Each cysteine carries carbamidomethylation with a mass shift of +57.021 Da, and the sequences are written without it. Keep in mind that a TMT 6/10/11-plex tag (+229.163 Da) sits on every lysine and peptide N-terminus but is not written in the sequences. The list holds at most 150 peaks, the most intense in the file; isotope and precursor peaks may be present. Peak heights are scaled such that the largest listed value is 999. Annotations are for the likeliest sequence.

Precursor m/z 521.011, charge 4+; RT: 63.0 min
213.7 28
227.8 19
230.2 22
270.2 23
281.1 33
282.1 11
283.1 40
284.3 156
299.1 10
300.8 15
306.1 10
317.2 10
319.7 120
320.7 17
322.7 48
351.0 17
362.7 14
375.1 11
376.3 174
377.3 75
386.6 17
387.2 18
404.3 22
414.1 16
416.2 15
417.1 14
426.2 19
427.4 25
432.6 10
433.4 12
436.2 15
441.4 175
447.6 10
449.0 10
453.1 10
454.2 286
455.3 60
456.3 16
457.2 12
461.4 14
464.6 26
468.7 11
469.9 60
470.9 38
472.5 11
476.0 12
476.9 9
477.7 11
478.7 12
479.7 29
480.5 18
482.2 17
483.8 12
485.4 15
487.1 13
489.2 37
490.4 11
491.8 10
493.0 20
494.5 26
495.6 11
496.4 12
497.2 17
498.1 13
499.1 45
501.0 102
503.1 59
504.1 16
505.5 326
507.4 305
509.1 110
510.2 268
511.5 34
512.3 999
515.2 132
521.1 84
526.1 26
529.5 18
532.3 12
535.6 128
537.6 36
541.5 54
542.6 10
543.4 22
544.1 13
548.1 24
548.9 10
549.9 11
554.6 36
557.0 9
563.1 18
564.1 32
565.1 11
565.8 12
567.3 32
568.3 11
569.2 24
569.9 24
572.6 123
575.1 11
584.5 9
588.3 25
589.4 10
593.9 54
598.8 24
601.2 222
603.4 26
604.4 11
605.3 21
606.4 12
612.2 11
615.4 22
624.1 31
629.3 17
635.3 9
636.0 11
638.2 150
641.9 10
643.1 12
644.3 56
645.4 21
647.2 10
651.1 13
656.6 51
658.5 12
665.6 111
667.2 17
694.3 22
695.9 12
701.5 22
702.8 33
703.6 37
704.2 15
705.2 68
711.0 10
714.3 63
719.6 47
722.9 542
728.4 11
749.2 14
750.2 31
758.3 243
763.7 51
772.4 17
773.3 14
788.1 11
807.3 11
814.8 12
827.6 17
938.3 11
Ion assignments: y_1 (376.3) | y_2 (507.4) | y_3 (644.3) | y_6^2+ (535.6) | y_7^2+ (601.2) | y_8^2+ (665.6) | y_10^2+ (758.3) | b_2 (454.2) | b_3 (567.3) | b_3^2+ (284.3) | b_4^2+ (319.7) | b_6^2+ (441.4) | b_8^2+ (572.6) | b_9^2+ or b_4 (638.2) | b_2 isotope (455.3) | b_3 isotope (568.3) | y_3 isotope (645.4)
Proposed sequence: SHLANEMMMYHMK
How sure: 0.99
Monoisotopic mass: 2080.0132 Da
Matched intensity: 31%
Backbone bonds with an ion: 10 of 12
Neutral mass: 2080.015 Da

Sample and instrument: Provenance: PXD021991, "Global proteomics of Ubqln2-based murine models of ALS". Organisms in this study: Homo sapiens and Mus musculus. Conditions of this sample: material: hippocampus; tmt channels: Ubqln2 knockout and wild type littermates mixed; method: TMT10-plex SPS-MS3, Orbitrap Fusion; fraction: 2. Proteolytic enzyme: trypsin. Tandem mass spectra were obtained by CID. Fragment m/z values are accurate only to about 0.5.